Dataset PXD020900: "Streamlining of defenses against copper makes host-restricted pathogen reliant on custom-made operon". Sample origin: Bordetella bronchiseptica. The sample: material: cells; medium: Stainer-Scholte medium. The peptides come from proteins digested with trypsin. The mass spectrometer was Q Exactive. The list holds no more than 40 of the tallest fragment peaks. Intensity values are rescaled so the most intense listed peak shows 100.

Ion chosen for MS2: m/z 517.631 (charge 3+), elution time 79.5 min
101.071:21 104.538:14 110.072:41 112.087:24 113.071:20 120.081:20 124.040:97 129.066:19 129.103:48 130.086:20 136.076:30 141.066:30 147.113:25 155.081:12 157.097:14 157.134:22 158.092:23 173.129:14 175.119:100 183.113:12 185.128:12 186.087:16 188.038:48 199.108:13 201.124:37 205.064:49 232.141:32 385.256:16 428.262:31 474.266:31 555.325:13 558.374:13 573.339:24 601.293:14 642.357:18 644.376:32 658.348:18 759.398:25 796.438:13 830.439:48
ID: RLEVGSPGVDRPLR (confidence 90%)
Calculated monoisotopic mass: 1549.8689 Da
Share of listed intensity explained: 19%
Backbone bonds with an ion: 5 of 13
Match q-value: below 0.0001
Protein: Ribosome maturation factor RimP (rimP, Q7WHG0)
Organism: Bordetella bronchiseptica
Order taken from the database: R1-G5, P7-G8, V9-R11, P12-L13
Fragment ions: 112.087 is immonium R-17, 158.092 is y1-17, 175.119 is y1, 385.256 is y3, 555.325 is b5, 642.357 is b6, 796.438 is b8